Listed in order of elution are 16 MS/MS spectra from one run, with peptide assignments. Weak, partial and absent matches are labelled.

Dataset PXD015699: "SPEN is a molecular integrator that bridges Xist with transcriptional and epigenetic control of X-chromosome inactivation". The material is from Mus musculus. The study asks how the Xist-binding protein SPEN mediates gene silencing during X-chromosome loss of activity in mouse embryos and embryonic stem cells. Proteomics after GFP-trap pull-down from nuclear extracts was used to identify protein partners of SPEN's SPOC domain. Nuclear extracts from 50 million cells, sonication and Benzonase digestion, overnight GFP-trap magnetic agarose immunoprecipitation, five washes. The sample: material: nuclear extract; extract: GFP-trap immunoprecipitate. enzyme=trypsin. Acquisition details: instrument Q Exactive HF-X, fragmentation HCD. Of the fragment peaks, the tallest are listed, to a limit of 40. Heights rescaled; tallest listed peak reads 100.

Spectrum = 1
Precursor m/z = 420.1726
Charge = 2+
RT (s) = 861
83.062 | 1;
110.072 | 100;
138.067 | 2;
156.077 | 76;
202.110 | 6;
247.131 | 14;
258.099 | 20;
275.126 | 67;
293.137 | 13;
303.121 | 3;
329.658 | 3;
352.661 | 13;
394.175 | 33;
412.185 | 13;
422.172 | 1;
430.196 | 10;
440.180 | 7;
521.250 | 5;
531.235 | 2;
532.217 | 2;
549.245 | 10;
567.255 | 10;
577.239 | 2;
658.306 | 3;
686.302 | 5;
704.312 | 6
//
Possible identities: not identified

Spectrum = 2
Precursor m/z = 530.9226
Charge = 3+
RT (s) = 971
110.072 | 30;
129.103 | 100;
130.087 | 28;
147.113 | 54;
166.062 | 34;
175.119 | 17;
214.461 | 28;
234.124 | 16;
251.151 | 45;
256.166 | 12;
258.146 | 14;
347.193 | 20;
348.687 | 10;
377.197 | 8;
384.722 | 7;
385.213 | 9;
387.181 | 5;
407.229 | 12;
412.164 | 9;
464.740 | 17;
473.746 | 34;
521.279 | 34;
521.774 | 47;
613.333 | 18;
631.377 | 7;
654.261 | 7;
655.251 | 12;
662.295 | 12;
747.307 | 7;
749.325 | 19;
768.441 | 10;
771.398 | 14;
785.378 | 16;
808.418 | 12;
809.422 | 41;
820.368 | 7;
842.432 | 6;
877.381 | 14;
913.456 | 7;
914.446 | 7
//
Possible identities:
#1 KGTPASATGASTSSHCK, probable
PTMs: none
Precursor mass error: -0.5 ppm
Backbone bonds with an ion: 7 of 16
Protein: Treacle protein (Tcof1, O08784)
Matched peaks: 147.113 y1 | 387.181 y3 | 662.295 y6 | 749.325 y7 | 820.368 y8 | 877.381 y9 | 613.333 b7 | 771.398 b9 | 842.432 b10 | 129.103 y1-H2O | 130.087 y1-NH3 | 348.687 b8-H2O²⁺ | 377.197 b9-H2O²⁺ | 110.072 immonium H

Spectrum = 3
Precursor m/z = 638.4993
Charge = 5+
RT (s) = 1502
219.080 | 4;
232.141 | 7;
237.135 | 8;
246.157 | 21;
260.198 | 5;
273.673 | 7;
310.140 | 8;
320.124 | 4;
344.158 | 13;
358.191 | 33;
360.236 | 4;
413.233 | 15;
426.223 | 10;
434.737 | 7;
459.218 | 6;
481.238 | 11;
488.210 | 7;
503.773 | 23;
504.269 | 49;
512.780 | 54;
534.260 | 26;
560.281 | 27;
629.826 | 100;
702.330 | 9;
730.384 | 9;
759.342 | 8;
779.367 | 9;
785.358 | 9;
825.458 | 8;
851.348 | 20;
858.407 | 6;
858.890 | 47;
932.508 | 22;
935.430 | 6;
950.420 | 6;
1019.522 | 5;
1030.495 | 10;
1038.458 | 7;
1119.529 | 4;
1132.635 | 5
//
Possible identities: none found

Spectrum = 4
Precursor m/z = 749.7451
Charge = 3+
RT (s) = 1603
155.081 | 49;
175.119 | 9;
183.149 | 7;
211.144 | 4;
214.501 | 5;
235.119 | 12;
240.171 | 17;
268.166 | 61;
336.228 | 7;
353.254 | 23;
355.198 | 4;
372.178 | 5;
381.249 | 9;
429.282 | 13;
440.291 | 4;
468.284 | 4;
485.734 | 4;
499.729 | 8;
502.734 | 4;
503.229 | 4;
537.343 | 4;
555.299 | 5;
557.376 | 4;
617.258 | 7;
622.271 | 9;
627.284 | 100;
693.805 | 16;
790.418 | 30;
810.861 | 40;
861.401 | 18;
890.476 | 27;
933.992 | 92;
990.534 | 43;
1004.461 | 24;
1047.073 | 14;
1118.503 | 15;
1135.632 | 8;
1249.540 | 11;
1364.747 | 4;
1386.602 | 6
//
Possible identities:
#1 GPLLSTVSQTQGHNAAQKGPKK, probable
PTMs: none
Precursor mass error: +0.2 ppm
Backbone bonds with an ion: 9 of 21
Protein: Kinesin-like protein (Kifc5b, E9PUA5)
Matched peaks: 429.282 y4 | 557.376 y5 | 1135.632 y11 | 1364.747 y13 | 790.418 y15²⁺ | 890.476 y17²⁺ | 933.992 y18²⁺ | 990.534 y19²⁺ | 1047.073 y20²⁺ | 155.081 b2 | 268.166 b3 | 381.249 b4 | 468.284 b5 | 240.171 a3 | 353.254 a4 | 183.149 int. PL-CO | 211.144 int. PL
Probable second peptide in the scan: SRGPGGDPHHMNPHMTFSER [z=3] - 175.119 y1 | 627.284 b7 | 861.401 b9 | 1004.461 y8 | 1118.503 y9 | 1249.540 y10 | 1386.602 y11

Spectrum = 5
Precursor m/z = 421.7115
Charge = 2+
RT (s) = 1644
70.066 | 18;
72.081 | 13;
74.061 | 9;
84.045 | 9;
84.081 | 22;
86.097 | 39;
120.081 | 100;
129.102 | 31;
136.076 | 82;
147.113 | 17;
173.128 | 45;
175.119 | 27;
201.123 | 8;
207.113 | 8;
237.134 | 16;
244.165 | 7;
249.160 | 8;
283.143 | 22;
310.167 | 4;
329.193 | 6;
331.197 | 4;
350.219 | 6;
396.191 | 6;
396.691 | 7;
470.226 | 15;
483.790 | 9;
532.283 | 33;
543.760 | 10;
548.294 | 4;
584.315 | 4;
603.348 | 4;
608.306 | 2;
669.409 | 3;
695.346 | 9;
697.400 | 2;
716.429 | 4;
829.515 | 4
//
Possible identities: no reliable match

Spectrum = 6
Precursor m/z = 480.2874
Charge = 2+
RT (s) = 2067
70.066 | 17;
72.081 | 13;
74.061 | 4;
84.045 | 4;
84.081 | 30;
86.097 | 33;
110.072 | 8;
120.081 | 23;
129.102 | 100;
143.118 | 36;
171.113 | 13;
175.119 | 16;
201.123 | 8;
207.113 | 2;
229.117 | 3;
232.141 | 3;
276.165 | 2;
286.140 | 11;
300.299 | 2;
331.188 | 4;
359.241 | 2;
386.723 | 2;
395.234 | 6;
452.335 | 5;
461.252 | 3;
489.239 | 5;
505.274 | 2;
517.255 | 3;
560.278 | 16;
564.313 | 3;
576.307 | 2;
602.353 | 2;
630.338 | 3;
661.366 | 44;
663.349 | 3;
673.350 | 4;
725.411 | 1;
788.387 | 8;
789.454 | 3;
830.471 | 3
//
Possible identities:
#1 GIKPFLER, uncertain
Matched peaks: 175.119 y1 | 564.313 y4 | 661.366 y5 | 331.188 y5²⁺ | 789.454 y6 | 395.234 y6²⁺ | 171.113 b2 | 386.723 y6-NH3²⁺ | 143.118 a2 | 70.066 immonium P | 84.045 immonium E-H2O | 84.081 immonium K-NH3 | 86.097 immonium L/I | 120.081 immonium F
Probable second peptide in the scan: GLDIAQEGR [z=2] - 232.141 y2 | 286.140 b3 | 489.239 y4 | 560.278 y5 | 788.387 y7

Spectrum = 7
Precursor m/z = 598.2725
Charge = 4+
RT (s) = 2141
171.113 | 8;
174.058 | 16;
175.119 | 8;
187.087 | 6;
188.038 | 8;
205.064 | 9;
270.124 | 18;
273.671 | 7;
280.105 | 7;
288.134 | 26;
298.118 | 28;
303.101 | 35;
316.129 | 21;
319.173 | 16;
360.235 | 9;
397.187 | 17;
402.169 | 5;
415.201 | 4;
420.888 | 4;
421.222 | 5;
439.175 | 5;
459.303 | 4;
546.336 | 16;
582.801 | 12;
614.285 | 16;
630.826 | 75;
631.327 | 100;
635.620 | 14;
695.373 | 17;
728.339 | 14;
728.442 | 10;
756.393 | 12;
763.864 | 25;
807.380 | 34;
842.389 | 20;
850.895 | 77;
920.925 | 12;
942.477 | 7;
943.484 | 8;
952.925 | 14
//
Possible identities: no peptide assigned

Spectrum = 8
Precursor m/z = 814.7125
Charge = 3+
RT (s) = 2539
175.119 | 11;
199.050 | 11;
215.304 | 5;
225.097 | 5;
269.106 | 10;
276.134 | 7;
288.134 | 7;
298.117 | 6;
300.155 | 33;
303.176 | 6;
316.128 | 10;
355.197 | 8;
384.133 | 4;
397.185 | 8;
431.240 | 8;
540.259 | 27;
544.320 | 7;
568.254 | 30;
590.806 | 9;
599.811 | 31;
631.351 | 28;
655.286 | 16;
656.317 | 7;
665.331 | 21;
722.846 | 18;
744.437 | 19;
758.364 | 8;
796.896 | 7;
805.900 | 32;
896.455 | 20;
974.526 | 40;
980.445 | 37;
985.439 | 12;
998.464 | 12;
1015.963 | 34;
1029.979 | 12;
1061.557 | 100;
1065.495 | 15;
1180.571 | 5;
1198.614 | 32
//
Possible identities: no peptide assigned

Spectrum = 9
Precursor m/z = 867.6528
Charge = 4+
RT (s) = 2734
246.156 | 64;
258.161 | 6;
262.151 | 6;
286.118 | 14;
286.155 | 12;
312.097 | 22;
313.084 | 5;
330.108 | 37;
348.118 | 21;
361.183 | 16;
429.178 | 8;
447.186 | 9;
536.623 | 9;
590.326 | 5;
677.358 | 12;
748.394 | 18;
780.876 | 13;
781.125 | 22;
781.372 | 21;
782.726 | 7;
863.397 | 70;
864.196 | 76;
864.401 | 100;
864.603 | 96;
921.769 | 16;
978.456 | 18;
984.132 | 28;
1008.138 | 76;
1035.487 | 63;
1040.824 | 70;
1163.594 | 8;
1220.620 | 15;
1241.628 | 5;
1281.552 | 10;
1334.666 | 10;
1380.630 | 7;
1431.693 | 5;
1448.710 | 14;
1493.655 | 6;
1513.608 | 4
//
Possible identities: no reliable match
Seems to contain ions of: VWNNGSSLQASSQLSR [z=2] - 262.151 y2 | 286.155 b2 | 590.326 y5 | 677.358 y6 | 748.394 y7 | 1163.594 y11 | 1220.620 y12 | 1334.666 y13 | 1448.710 y14

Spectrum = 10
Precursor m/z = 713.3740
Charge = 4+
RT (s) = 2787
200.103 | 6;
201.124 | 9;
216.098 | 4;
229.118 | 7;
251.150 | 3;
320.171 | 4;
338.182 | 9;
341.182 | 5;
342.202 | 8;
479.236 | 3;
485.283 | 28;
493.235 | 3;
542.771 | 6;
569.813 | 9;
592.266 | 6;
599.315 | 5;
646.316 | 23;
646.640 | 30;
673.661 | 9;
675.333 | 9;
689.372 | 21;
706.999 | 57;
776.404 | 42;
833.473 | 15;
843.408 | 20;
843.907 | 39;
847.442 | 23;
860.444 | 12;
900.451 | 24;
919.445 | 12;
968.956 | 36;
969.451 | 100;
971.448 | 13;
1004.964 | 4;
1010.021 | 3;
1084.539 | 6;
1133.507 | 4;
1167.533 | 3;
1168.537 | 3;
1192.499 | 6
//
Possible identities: no reliable match

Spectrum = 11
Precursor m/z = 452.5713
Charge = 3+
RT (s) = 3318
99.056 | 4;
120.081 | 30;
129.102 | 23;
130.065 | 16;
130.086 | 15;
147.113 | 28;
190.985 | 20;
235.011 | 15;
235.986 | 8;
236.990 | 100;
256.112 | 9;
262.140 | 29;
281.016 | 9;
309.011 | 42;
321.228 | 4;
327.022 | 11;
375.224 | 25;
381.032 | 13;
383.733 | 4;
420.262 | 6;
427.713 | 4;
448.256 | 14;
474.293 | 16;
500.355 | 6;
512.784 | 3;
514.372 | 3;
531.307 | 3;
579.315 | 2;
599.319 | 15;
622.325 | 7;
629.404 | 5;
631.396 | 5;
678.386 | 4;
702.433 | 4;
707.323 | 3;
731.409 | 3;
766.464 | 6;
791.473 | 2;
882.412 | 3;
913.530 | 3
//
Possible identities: not identified

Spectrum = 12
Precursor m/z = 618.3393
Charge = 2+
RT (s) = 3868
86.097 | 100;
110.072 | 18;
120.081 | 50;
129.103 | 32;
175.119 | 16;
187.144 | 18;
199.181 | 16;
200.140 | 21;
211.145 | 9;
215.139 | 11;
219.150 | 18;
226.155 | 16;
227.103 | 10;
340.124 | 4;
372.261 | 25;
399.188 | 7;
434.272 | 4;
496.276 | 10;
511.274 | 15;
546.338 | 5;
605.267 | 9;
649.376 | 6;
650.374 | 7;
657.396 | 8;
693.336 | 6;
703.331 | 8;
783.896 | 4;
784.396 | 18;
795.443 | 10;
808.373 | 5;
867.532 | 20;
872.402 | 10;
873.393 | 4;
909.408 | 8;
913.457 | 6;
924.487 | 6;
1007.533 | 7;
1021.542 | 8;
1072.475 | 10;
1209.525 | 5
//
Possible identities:
#1 LTPEYLQLMK, favoured
Matched peaks: 795.443 y6 | 924.487 y7 | 1021.542 y8 | 511.274 y8²⁺ | 215.139 b2 | 129.103 y1-H2O | 187.144 a2 | 86.097 immonium L/I

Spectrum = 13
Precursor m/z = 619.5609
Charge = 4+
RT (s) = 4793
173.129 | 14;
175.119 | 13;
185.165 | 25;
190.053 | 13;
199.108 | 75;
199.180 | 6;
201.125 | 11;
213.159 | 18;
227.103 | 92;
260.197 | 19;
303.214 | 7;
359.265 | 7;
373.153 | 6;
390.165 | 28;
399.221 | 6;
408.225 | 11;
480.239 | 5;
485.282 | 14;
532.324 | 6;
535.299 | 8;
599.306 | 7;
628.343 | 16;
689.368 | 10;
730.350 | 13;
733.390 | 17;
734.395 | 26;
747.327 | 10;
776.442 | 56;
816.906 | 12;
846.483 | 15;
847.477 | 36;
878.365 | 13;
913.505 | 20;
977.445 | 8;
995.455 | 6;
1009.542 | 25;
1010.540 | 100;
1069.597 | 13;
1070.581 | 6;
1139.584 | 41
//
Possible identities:
#1 HKEFTSIDDFWGVHPFFIPR, probable
PTMs: none
Precursor mass error: -1.1 ppm
Backbone bonds with an ion: 8 of 19
Protein: Midasin (Mdn1, A2ANY6)
Matched peaks: 175.119 y1 | 532.324 y4 | 776.442 y6 | 913.505 y7 | 1069.597 y9 | 535.299 y9²⁺ | 628.343 y10²⁺ | 816.906 y13²⁺ | 730.350 b6

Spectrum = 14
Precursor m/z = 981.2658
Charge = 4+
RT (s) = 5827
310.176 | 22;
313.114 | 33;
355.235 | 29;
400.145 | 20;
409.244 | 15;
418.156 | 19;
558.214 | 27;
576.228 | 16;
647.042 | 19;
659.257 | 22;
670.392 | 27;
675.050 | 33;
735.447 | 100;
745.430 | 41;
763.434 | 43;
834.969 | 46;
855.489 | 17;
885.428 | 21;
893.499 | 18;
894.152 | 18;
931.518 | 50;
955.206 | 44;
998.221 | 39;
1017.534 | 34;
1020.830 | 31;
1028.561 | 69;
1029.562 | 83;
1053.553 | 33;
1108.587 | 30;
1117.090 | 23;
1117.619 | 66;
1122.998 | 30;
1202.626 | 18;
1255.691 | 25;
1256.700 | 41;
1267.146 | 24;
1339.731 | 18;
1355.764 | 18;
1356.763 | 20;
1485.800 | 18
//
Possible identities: none found

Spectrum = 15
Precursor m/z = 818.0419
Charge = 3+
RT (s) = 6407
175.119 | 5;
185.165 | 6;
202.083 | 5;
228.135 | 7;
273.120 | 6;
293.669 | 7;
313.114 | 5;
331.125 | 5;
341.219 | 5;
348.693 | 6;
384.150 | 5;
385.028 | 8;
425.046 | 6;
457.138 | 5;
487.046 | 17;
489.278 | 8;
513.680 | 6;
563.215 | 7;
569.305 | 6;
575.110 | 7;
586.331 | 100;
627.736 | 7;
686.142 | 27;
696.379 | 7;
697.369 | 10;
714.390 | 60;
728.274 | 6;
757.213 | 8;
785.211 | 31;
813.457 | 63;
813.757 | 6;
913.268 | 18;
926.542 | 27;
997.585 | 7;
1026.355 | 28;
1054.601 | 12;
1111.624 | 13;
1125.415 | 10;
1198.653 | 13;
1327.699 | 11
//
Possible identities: none found

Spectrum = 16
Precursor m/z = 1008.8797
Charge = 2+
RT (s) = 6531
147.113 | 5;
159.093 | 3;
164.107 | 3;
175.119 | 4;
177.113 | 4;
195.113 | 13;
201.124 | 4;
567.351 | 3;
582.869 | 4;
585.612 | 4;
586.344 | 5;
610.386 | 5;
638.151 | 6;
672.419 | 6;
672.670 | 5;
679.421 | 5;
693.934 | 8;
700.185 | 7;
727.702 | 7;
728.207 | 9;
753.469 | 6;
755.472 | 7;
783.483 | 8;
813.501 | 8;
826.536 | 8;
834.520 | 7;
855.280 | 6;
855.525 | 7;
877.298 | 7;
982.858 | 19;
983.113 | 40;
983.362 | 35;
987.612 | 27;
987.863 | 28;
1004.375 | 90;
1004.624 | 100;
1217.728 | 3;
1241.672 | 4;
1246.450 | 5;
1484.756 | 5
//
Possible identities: no reliable match